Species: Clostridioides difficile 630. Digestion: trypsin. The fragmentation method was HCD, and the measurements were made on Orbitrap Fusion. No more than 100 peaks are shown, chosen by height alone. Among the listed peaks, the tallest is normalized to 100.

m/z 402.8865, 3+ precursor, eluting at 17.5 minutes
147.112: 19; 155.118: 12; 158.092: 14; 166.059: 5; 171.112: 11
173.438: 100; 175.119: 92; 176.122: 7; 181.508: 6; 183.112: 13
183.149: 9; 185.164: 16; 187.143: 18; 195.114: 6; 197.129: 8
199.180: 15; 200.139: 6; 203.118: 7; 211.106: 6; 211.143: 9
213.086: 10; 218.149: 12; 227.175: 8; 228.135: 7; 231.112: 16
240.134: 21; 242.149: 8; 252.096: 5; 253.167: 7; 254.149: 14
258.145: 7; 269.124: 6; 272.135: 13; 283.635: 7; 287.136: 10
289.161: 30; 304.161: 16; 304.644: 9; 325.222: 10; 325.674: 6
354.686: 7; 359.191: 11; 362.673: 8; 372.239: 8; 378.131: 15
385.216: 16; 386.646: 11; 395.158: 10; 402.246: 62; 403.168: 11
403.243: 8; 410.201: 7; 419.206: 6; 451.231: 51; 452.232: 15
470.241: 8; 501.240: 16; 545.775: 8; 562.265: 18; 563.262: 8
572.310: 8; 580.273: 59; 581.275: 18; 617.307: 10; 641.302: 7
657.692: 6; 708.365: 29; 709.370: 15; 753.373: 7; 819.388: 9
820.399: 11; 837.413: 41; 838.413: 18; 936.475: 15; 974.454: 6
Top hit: KAAVEKEFER (99%)
Modifications: none
Elemental formula: C53H87N15O17
Calculated mass: 1205.6404 Da
Matched intensity: 46%
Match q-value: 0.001
From protein: tRNA uridine 5-carboxymethylaminomethyl modification enzyme MnmG (mnmG, Q181S8)
Protein's organism: Clostridioides difficile
Precursor neutral mass: 1205.638 Da
Peak labels: y1-NH3 (158.092), AV internal (171.112), y1 (175.119), y1 iso1 (176.122), b2-NH3 (183.112), b2 (200.139), EK-H2O internal (240.134), AAV internal (242.149), b3-H2O (253.167), b3-NH3 (254.149), EK internal (258.145), y2-NH3 (287.136), y2 (304.161), y5++ (354.686), y6-H2O++ (410.201), y6++ (419.206), y3 (451.231), y3 iso1 (452.232), y4-H2O (562.265), y4 (580.273), y4 iso1 (581.275), y5 (708.365), y5 iso1 (709.370), y6-H2O (819.388), y6 (837.413), y6 iso1 (838.413), y7 (936.475)